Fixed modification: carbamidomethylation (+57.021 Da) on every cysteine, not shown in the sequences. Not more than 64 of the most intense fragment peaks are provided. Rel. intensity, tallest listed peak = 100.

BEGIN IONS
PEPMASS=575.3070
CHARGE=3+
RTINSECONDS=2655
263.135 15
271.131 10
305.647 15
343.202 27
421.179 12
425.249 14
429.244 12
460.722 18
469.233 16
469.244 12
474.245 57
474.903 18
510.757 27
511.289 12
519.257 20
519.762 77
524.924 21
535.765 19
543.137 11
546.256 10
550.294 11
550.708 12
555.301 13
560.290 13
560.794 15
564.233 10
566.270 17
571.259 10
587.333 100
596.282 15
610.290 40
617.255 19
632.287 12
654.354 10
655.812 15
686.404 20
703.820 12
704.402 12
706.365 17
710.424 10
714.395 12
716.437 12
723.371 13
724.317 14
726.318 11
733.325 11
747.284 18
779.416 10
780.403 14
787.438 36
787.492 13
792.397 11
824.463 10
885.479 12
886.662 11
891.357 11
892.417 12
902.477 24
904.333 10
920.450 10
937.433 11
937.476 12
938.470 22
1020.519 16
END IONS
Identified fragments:
343.202,y3
474.245,y4
587.333,y5
686.404,y6
787.438,y7
902.477,y8
610.290,b5
305.647,b5(2+)
723.371,b6
937.476,b8
469.244,b8(2+)
519.762,b9(2+)
706.365,b6-17
920.450,b8-17
460.722,b8-17(2+)
1020.519,b9-18
510.757,b9-18(2+)
560.290,b10-18(2+)
560.794,b10-17(2+)
Matches: {"KQDHTIVDTVLMAPR": 0.99}
PTMs: none
Formula: C74H126N22O23S
Calculated monoisotopic mass: 1722.9087 Da
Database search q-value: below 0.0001
Organism: Homo sapiens

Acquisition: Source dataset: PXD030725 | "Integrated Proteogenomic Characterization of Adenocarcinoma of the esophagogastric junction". The specimen is from Homo sapiens. Conditions of this sample: material: esophagogastric junction tissue. Peptides were generated by digestion with trypsin. Spectrometer: autoflex.